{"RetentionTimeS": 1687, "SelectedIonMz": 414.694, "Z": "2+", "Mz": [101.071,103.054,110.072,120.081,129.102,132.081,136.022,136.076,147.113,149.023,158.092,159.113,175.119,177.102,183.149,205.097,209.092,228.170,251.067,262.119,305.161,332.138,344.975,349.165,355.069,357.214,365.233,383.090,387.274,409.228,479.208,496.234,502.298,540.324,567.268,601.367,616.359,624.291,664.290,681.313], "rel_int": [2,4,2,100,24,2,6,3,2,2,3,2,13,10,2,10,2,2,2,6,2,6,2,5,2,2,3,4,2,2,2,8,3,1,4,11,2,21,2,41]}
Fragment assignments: [(175.119, "y1 +R"), (349.165, "y2 +C[Propionamide]"), (496.234, "y3 +F"), (567.268, "y4 +A"), (624.291, "y5 +G"), (681.313, "y6 +G"), (205.097, "b2 +FG"), (262.119, "b3 +G"), (158.092, "y1-NH3"), (332.138, "y2-NH3"), (479.208, "y3-NH3"), (664.290, "y6-NH3"), (177.102, "a2"), (120.081, "imm. F")]
Call: FGGAFC[Propionamide]R
Estimated probability: 90%
Modified residues: propionamide on C6
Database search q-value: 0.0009
From protein: Transcriptional regulator protein Pur-beta (PURB, Q96QR8)
Protein positions: 268-274
Organism: Homo sapiens
Precursor neutral mass: 827.373 Da
Order not fixed by the main ion series: none

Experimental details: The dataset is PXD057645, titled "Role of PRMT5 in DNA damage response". Material from Homo sapiens was analysed. Protease for the digest: trypsin. The fragmentation method was HCD, and the measurements were made on Orbitrap Exploris 240.